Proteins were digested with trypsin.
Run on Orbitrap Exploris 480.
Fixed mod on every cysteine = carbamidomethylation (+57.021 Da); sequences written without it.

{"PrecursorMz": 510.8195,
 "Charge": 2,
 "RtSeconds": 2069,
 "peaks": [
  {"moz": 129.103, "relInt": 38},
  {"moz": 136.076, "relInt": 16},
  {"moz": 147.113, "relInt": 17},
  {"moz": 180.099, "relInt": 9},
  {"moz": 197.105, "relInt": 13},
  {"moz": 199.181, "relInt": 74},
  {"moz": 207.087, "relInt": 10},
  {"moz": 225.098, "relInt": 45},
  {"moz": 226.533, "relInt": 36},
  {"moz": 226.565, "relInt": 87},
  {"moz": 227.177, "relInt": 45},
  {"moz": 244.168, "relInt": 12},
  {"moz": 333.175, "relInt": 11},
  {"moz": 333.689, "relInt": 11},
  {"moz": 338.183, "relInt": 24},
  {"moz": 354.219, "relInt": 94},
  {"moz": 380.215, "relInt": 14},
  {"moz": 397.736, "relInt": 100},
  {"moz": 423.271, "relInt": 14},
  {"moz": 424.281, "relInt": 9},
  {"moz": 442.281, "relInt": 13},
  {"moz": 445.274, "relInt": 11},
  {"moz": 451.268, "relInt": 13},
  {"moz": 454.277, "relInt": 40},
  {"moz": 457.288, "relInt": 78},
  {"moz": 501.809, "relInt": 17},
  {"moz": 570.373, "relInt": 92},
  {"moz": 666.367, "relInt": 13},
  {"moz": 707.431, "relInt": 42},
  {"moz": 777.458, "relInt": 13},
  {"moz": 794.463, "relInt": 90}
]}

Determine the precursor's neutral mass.
1019.624 Da, calculated as (m/z − 1.00728) × 2.

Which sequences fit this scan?
#1 LLSHLGRPK 0.99

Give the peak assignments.
- 129.103: y1-H2O
- 147.113: y1
- 197.105: int(SH-CO)
- 199.181: a2
- 207.087: int(SH-H2O)
- 225.098: int(SH)
- 227.177: b2
- 244.168: y2
- 338.183: int(LSH)
- 354.219: y6++
- 397.736: y7++
- 423.271: a4
- 445.274: y8-H2O++
- 451.268: b4
- 454.277: y8++
- 457.288: y4
- 501.809: p-H2O++
- 570.373: y5
- 707.431: y6
- 794.463: y7

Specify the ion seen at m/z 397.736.
m/z 397.736 is assigned as y7++, that is, the last 7 residues (SHLGRPK), charge 2+.

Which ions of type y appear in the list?
y1, y2, y4, y5, y6, y7 and y8.

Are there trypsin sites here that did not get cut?
No missed sites.

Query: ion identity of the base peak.
m/z 397.736 is identified as y7++, representing the last 7 residues (SHLGRPK), charge 2+.